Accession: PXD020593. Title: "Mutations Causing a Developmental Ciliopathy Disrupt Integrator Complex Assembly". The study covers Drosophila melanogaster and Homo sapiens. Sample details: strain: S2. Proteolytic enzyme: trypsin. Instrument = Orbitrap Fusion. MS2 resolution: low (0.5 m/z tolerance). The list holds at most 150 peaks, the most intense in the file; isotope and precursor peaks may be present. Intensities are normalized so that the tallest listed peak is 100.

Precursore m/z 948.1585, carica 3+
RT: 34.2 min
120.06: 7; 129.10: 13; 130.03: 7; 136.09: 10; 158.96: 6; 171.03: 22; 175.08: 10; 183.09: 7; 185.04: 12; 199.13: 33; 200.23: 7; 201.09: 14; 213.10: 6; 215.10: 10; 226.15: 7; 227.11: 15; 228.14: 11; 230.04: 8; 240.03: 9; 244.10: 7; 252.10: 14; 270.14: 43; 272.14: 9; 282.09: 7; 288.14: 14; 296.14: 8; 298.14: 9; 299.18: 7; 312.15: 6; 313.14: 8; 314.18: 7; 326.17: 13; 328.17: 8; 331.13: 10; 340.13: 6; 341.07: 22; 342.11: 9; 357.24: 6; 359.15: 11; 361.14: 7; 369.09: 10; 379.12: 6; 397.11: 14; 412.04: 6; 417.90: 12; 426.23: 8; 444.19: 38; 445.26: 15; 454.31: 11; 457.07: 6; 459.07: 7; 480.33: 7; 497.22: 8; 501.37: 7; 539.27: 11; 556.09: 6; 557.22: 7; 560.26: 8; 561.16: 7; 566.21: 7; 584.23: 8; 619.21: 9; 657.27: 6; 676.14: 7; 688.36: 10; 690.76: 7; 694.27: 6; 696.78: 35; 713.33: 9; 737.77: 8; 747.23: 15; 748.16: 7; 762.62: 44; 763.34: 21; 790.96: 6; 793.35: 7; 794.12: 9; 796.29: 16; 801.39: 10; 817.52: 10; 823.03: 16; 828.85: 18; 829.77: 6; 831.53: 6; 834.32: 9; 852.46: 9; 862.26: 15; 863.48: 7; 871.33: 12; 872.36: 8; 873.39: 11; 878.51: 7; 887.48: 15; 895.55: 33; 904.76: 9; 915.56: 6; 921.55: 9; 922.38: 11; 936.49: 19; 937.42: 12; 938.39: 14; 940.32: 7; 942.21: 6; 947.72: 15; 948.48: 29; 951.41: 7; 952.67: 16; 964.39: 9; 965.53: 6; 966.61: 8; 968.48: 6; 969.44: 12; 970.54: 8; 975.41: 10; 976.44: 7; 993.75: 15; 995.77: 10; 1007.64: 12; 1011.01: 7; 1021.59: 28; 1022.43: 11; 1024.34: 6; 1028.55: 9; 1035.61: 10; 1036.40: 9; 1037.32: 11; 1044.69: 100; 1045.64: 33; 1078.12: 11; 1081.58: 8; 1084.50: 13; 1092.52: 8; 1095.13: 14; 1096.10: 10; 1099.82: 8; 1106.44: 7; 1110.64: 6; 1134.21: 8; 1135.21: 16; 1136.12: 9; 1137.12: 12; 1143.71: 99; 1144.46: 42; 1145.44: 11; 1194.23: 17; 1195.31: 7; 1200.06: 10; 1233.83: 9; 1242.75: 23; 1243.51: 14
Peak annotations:
* 120.06 = imm(F)
* 175.08 = y1
* 183.09 = b2-H2O
* 201.09 = b2
* 270.14 = b3-H2O
* 288.14 = b3
* 359.15 = b4
* 539.27 = b6-H2O
* 557.22 = b6
* 619.21 = y5
* 696.78 = y19 3+
* 747.23 = y6
* 748.16 = y6 M+1
* 852.46 = b9
* 862.26 = y7
* 895.55 = y16 2+
* 921.55 = b10-H2O
* 952.67 = y17 2+
* 975.41 = y8
* 976.44 = y8 M+1
* 1035.61 = b11-H2O or y19-H2O 2+
* 1044.69 = y19 2+
* 1095.13 = y20 2+
* 1143.71 = y21 2+
* 1194.23 = y22 2+
* 1242.75 = y23 2+
Candidate: LSSAPTPTPSNPFAVLSSLIDKNSNER - confident, 99%
Modifications: none; Theoretical neutral mass: 2841.4509 Da; Explained intensity: 29%; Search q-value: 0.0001; Protein: Eukaryotic translation initiation factor 4G1, isoform B (eIF4G1, A8DZ29); Observed mass: 2841.454 Da; Stretches of unproven order: L1-S2, P12-L19, N23-E26